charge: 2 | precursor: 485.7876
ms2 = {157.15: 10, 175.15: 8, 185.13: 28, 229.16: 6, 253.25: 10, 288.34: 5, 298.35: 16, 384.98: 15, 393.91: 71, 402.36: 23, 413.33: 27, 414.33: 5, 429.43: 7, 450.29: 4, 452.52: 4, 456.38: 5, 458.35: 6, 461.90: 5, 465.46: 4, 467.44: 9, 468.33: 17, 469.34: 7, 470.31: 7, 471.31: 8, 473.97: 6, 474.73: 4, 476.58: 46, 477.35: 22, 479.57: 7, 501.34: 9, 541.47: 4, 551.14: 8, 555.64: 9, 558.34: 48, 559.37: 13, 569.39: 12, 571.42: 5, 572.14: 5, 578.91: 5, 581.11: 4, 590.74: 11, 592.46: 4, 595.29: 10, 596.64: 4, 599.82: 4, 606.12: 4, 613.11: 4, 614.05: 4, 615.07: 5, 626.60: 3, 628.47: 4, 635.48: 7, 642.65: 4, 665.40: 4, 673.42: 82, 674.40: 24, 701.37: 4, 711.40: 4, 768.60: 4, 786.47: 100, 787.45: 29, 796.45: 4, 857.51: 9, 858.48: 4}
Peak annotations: 175.15 -> y1 +R; 288.34 -> y2 +I; 402.36 -> y3 +N; 501.34 -> y4 +V; 558.34 -> y5 +G; 673.42 -> y6 +D; 786.47 -> y7 +I; 393.91 -> y7^2+; 857.51 -> y8 +A; 185.13 -> b2 +LA; 298.35 -> b3 +I; 413.33 -> b4 +D; 470.31 -> b5 +G; 569.39 -> b6 +V; 796.45 -> b8 +NI; 665.40 -> b7-18; 157.15 -> a2 or y1-18; 476.58 -> p-18^2+; 414.33 -> b4 13C; 559.37 -> y5 13C; 674.40 -> y6 13C; 787.45 -> y7 13C; 858.48 -> y8 13C
Interpretation: LAIDGVNIR
Confidence: 0.99
Other contenders: -
Modifications: none
Formula: C42H75N13O13
Precursor mass error: -0.1 ppm

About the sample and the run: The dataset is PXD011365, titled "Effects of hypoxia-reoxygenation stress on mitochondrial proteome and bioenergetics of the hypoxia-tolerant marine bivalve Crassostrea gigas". The sample was sourced from Magallana gigas. The sample: material: gill mitochondria; extract: phosphoprotein-enriched mitochondrial proteins. The protease here was trypsin. Fragments were measured at unit resolution, so match them within 0.5 m/z.